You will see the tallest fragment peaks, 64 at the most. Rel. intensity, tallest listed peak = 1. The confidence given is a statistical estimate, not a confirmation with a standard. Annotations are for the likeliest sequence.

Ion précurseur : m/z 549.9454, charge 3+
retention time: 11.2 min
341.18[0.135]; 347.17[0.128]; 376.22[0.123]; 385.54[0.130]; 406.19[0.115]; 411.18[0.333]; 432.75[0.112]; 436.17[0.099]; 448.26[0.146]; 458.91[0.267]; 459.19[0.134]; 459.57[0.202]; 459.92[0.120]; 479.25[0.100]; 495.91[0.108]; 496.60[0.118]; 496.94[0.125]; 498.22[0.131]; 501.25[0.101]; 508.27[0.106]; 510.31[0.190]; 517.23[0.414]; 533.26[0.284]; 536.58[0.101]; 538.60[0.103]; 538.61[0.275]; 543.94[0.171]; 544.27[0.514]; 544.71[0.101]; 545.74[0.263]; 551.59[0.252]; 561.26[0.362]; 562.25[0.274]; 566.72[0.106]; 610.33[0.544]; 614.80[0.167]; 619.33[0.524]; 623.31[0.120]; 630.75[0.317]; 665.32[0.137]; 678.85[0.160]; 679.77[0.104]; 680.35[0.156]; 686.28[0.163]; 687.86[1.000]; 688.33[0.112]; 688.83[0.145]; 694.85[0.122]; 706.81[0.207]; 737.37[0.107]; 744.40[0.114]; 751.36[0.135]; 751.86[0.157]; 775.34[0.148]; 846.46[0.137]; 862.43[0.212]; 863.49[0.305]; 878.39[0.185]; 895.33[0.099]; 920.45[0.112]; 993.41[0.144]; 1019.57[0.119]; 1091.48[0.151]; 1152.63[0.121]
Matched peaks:
m/z 376.22: y3+
m/z 610.33: y5+
m/z 863.49: y7+
m/z 1019.57: y9+
m/z 619.33: y11++
m/z 687.86: y12++
m/z 458.91: y12+++
m/z 744.40: y13++
m/z 496.60: y13+++
m/z 411.18: b3+
m/z 498.22: b4+
m/z 686.28: b6+
m/z 751.36: b13++
m/z 846.46: y7-NH3+
m/z 678.85: y12-H2O++
m/z 543.94: parent-H2O+++
m/z 544.27: parent-NH3+++
m/z 496.94: y13+++ iso1
m/z 751.86: b13++ iso1
Peptide matches: {"C[Carbamidomethyl]LHSMGVPRPHTQK": 0.99}
Mods: carbamidomethylation on C1
Elemental formula: C69H114N24O19S2
Calculated monoisotopic mass: 1646.8133 Da
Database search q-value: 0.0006
Observed mass: 1646.814 Da

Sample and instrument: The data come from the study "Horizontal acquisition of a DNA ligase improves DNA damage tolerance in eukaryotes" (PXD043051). The biological source of the sample is Adineta vaga. Conditions of this sample: material: whole animal soluble protein extract. The proteins had been digested by trypsin. Tandem mass spectra were obtained on timsTOF Pro.